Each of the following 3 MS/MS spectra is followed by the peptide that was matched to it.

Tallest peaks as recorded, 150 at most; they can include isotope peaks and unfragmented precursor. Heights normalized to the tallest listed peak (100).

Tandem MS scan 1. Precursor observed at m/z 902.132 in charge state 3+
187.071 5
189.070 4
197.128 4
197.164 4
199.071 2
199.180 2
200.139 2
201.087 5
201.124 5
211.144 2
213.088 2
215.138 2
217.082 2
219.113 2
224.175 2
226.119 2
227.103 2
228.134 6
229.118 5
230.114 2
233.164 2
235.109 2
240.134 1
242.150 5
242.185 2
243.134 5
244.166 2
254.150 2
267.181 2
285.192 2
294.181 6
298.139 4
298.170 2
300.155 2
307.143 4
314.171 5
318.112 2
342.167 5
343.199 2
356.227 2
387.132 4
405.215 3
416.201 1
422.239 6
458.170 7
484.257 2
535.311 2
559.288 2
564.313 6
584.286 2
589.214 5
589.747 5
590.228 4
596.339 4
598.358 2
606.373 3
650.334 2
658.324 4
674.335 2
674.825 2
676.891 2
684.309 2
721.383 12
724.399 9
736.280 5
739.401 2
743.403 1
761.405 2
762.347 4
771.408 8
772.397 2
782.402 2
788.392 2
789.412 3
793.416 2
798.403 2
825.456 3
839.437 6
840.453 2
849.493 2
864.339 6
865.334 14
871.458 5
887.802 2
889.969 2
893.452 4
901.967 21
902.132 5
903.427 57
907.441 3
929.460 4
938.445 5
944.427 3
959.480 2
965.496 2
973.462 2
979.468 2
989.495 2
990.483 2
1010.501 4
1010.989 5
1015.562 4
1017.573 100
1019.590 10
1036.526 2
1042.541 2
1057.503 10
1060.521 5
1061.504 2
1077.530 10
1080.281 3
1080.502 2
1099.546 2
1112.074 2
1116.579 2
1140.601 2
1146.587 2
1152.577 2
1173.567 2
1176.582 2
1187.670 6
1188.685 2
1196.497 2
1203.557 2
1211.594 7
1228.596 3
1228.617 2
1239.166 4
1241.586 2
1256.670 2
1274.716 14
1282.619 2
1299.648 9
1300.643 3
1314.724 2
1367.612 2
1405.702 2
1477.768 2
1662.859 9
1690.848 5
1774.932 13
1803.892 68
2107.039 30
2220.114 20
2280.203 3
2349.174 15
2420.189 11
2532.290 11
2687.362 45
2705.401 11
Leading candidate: (carb)-KLAELSEDLGEAMSGIPAKDAIQFK
Probability correct: 0.85
Mods: carbamylation on the N-terminus; Calculated monoisotopic mass: 2703.3789 Da; Intensity explained: 34%; Backbone bonds with an ion: 18 of 24; Protein: pyridoxal 5'-phosphate synthase (glutamine hydrolyzing) (NEMVEDRAFT_v1g194582, A7SXL5); Residues: 298-322; Protein's organism: Nematostella vectensis
Ion assignments: 294.181 [y2+], 422.239 [y3+], 606.373 [y5+], 721.383 [y6+], 849.493 [y7+], 1017.573 [y9+], 1187.670 [y11+], 1274.716 [y12+], 1662.859 [y16+], 1010.501 [y19++], 2107.039 [y20+], 2220.114 [y21+], 2349.174 [y22+], 2420.189 [y23+], 285.192 [b2+], 356.227 [b3+], 598.358 [b5+], 343.199 [b6++], 929.460 [b8+], 1042.541 [b9+], 1099.546 [b10+], 1228.596 [b11+], 1299.648 [b12+], 650.334 [b12++], 405.215 [y3-NH3+], 267.181 [b2-H2O+], 1211.594 [b11-NH3+], 1282.619 [b12-NH3+], 902.132 [parent+++], 300.155 [internal-LGE], 314.171 [internal-LAE], 596.339 [internal-PAKDAI], 1300.643 [b12+ 13C]

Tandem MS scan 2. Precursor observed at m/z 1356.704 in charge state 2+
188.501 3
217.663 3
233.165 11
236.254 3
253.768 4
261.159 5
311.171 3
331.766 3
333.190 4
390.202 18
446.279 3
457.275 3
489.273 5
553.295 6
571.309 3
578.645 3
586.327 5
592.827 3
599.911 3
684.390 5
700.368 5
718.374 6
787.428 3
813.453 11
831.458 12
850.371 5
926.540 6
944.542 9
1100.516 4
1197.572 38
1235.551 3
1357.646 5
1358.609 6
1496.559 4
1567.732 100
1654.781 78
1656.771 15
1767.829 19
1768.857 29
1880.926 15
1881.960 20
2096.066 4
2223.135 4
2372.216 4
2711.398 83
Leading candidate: FIEVQTLLLSPIC(cam)PHLC(cam)EDIWK picked at isotope +1
Probability correct: 0.99
Mods: carbamidomethylation on C13 and carbamidomethylation on C17; Calculated monoisotopic mass: 2710.3863 Da; Intensity explained: 76%; Backbone bonds with an ion: 13 of 21; Protein: Leucine--tRNA ligase (NEMVEDRAFT_v1g107236, A7S771); Residues: 113-134; Protein's organism: Nematostella vectensis
Ion assignments: 333.190 [y2+], 446.279 [y3+], 850.371 [y6+], 1100.516 [y8+], 1197.572 [y9+], 1567.732 [y12+], 1654.781 [y13+], 1767.829 [y14+], 1880.926 [y15+], 2223.135 [y18+], 261.159 [b2+], 390.202 [b3+], 489.273 [b4+], 718.374 [b6+], 831.458 [b7+], 944.542 [b8+], 700.368 [b6-H2O+], 813.453 [b7-H2O+], 926.540 [b8-H2O+], 233.165 [a2+], 2711.398 [parent+]

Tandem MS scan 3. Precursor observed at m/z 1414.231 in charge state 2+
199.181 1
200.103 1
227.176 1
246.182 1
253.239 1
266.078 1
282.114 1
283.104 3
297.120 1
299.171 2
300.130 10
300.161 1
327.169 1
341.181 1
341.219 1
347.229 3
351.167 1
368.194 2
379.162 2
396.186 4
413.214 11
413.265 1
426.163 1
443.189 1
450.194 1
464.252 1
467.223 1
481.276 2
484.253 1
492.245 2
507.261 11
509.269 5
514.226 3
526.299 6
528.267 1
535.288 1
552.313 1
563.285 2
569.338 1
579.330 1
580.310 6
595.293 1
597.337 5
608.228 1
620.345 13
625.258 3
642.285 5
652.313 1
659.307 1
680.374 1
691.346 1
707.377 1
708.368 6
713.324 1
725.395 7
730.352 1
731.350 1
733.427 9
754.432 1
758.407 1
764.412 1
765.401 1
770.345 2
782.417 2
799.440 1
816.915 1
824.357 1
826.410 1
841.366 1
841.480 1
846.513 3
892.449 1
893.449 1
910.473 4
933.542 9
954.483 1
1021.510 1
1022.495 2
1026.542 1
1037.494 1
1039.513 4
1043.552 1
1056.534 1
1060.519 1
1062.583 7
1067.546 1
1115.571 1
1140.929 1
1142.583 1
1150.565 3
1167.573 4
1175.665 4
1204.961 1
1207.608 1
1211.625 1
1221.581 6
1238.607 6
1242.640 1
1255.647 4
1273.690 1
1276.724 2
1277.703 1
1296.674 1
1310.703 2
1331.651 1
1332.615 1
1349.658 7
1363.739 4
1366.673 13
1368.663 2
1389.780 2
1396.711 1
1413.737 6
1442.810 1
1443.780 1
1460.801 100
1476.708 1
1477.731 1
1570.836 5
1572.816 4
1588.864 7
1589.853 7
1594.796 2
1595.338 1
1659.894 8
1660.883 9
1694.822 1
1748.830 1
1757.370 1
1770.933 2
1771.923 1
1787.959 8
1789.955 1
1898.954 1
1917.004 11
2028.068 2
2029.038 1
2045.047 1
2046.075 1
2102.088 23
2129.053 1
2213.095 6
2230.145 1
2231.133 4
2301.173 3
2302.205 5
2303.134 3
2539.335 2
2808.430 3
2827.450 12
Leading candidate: NGQLLAQGQEQAQPSTLESLLLC(cam)TVK picked at isotope +1
Probability correct: 0.99
Mods: carbamidomethylation on C23; Calculated monoisotopic mass: 2825.4593 Da; Intensity explained: 77%; Backbone bonds with an ion: 22 of 25; Protein: Uncharacterized protein (NEMVEDRAFT_v1g204606, A7RZU7); Residues: 363-388; Protein's organism: Nematostella vectensis
Ion assignments: 246.182 [y2+], 347.229 [y3+], 507.261 [y4+], 620.345 [y5+], 733.427 [y6+], 846.513 [y7+], 933.542 [y8+], 1062.583 [y9+], 1175.665 [y10+], 1276.724 [y11+], 1363.739 [y12+], 1460.801 [y13+], 1588.864 [y14+], 1659.894 [y15+], 1787.959 [y16+], 1917.004 [y17+], 2045.047 [y18+], 2102.088 [y19+], 2230.145 [y20+], 1115.571 [y20++], 2301.173 [y21+], 300.130 [b3+], 413.214 [b4+], 526.299 [b5+], 597.337 [b6+], 725.395 [b7+], 782.417 [b8+], 910.473 [b9+], 1039.513 [b10+], 1167.573 [b11+], 1238.607 [b12+], 1366.673 [b13+], 1442.810 [y13-H2O+], 1443.780 [y13-NH3+], 1570.836 [y14-H2O+], 1770.933 [y16-NH3+], 2213.095 [y20-NH3+], 1142.583 [y21-NH3++], 1255.647 [y23-NH3++], 283.104 [b3-NH3+], 396.186 [b4-NH3+], 509.269 [b5-NH3+], 579.330 [b6-H2O+], 580.310 [b6-NH3+], 707.377 [b7-H2O+], 708.368 [b7-NH3+], 764.412 [b8-H2O+], 893.449 [b9-NH3+], 1021.510 [b10-H2O+], 1022.495 [b10-NH3+], 1221.581 [b12-NH3+], 1349.658 [b13-NH3+], 2302.205 [b22-H2O+], 569.338 [a6+], 1413.737 [parent++], 199.181 [internal-LL-CO], 200.103 [internal-AQ], 227.176 [internal-LL], 299.171 [internal-GQL], 443.189 [internal-QGQE], 528.267 [internal-PSTLE], 1660.883 [y15+ 13C], 1771.923 [y16-NH3+ 13C], 2231.133 [y20+ 13C]

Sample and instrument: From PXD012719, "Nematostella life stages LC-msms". This one is from Nematostella vectensis. Digest: trypsin. Measurements were performed with Q Exactive as the instrument. Multiply charged fragments may be listed at their singly charged m/z, since the data were charge-deconvoluted.